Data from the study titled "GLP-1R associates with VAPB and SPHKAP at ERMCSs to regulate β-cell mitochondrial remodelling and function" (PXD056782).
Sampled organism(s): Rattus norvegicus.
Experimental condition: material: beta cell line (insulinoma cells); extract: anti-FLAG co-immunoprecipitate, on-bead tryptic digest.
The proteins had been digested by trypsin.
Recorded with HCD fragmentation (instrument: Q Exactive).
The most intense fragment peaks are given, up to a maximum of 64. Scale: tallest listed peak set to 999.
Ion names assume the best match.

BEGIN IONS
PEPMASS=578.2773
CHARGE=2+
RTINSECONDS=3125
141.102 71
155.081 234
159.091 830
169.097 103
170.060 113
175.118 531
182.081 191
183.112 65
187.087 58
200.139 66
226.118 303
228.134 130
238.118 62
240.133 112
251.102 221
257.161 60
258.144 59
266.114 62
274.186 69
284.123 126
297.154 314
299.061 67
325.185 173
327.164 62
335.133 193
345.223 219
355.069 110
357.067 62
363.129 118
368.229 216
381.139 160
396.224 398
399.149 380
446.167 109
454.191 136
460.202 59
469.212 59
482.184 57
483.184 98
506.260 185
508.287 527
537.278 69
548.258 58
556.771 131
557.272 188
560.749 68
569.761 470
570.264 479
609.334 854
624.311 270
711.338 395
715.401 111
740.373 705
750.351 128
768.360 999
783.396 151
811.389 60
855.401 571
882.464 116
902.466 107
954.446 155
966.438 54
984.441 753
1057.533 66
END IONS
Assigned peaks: 175.118 = y1, 257.161 = y2-NH3, 274.186 = y2, 284.123 = b2-NH3, 345.223 = y3, 399.149 = b3-NH3, 508.287 = y4, 569.761 = prec-NH3++, 570.264 = prec-NH3++ isotope, 609.334 = y5, 740.373 = y6, 855.401 = y7, 966.438 = y8-H2O, 984.441 = y8
Hits:
#1 (carb)-KEDMTYAVR: 0.90
Mods: carbamylation on the N-terminus; Error: +0.9 ppm; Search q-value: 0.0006; Precursor neutral mass: 1154.540 Da; Order not shown by the fragments: none